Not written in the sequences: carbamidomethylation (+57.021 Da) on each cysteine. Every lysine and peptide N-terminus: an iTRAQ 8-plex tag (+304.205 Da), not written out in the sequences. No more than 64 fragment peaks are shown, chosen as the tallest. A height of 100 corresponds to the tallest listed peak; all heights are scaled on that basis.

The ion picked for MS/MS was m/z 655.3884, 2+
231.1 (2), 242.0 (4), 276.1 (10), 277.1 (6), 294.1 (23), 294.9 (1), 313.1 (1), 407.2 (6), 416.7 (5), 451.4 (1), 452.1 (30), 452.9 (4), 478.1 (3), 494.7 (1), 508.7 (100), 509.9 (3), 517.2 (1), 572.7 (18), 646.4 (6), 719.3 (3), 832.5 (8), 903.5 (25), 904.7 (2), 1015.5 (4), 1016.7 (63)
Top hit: LTEALAIQF 99%
Elemental formula: C54[13C]7H100N13[15N]O17
Error: +2.0 ppm
Bonds covered: 4 of 8
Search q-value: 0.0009
Source protein: Elongation factor 1-gamma 2 (TEF4, P36008)
Organism: Saccharomyces cerevisiae
Observed mass: 1308.762 Da
Peptide ends: one end was not made by the enzyme
Labelled peaks: 1016.7 b7, 903.5 b6, 294.1 y2, 276.1 y2-H2O, 832.5 b5, 407.2 y3, 646.4 precursor-H2O++, 478.1 y4, 719.3 b4

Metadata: Source organism: Saccharomyces cerevisiae. Digestion: trypsin. Fragmentation was carried out by CID. The fragment scans are low resolution (about ±0.5 m/z).